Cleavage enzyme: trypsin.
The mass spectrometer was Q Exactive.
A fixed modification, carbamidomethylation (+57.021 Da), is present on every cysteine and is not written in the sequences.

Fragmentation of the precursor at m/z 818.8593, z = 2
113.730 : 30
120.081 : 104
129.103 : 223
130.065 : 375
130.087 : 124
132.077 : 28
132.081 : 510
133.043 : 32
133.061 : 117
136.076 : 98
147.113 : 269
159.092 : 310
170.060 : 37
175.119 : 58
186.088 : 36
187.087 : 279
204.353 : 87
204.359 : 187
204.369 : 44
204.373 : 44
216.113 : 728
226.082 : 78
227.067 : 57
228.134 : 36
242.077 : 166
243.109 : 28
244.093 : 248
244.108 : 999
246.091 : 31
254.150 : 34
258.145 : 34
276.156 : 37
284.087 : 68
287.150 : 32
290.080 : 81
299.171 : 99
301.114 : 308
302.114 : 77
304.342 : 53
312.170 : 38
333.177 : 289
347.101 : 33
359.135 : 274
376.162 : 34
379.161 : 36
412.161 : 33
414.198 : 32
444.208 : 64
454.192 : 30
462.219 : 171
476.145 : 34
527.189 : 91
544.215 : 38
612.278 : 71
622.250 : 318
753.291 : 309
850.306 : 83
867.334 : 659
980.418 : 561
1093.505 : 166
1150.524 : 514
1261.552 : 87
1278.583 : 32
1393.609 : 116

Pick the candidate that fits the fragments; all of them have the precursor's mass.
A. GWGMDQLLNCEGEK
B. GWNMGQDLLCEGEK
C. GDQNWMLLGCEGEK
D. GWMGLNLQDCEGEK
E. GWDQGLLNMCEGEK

Option: E; peptide: GWDQGLLNMCEGEK. Matching the b and y ions to the spectrum gives 7 for A, 7 for B, 6 for C, 7 for D and 15 for E.

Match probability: 99%
Identified fragments: 147.113 -> y1+, 276.156 -> y2+, 333.177 -> y3+, 462.219 -> y4+, 622.250 -> y5+, 753.291 -> y6+, 867.334 -> y7+, 980.418 -> y8+, 1093.505 -> y9+, 1150.524 -> y10+, 1278.583 -> y11+, 1393.609 -> y12+, 244.108 -> b2+, 359.135 -> b3+, 544.215 -> b5+, 129.103 -> y1-H2O+, 130.087 -> y1-NH3+, 258.145 -> y2-H2O+, 444.208 -> y4-H2O+, 850.306 -> y7-NH3+, 1261.552 -> y11-NH3+, 527.189 -> b5-NH3+, 216.113 -> a2+, 186.088 -> internal QG, 228.134 -> internal LN, 244.093 -> internal DQ, 246.091 -> internal NM, 290.080 -> internal CE, 299.171 -> internal QGL, 301.114 -> internal DQG, 302.114 -> internal WD, 347.101 -> internal CEG, 414.198 -> internal DQGL, 476.145 -> internal CEGE, 133.043 -> imm. C(cam), 159.092 -> imm. W